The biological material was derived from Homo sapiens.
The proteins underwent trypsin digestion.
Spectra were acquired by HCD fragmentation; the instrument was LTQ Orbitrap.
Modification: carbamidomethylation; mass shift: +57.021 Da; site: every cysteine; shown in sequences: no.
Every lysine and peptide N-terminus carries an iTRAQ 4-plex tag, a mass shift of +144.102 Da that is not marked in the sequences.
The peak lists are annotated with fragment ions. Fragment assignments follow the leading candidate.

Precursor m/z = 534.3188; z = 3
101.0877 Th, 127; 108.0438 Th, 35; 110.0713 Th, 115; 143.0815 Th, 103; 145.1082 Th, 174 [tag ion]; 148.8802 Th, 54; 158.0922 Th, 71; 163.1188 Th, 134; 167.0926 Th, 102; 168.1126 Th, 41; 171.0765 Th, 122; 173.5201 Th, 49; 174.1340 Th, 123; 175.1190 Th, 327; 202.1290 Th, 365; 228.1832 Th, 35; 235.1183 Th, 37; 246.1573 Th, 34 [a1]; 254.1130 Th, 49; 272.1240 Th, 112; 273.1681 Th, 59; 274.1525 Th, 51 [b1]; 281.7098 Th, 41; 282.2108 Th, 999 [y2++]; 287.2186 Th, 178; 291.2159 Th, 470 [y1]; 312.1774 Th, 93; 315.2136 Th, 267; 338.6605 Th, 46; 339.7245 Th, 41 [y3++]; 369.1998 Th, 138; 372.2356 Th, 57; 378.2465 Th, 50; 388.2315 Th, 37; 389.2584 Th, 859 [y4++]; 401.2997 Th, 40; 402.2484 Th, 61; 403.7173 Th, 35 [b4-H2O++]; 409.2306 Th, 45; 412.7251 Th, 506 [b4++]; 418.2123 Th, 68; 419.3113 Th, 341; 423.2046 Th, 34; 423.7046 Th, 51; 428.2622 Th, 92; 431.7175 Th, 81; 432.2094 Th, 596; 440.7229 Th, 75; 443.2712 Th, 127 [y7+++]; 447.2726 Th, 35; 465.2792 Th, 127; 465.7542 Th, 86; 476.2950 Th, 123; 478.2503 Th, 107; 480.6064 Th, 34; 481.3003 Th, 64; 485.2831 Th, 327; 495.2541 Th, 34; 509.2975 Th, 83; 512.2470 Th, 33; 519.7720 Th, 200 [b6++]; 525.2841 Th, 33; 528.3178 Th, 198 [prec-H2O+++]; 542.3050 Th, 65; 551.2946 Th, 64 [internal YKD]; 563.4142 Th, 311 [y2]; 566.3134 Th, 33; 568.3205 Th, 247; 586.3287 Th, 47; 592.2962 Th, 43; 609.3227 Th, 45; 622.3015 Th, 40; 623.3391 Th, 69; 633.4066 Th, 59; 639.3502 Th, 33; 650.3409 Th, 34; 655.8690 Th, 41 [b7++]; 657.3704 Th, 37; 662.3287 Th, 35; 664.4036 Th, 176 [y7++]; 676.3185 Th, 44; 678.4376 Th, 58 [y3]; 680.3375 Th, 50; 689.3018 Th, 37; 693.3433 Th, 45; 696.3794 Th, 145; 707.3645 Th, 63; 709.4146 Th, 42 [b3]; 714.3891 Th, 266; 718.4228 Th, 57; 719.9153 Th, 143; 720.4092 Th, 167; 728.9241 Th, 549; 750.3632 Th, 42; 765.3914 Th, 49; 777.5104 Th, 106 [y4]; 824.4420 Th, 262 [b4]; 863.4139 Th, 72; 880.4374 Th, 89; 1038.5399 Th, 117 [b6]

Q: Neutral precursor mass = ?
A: Neutral mass = 3 × (m/z − 1.00728) = 1599.935 Da.

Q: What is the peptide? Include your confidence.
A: EYKDVDKK
Chance of being right: 99%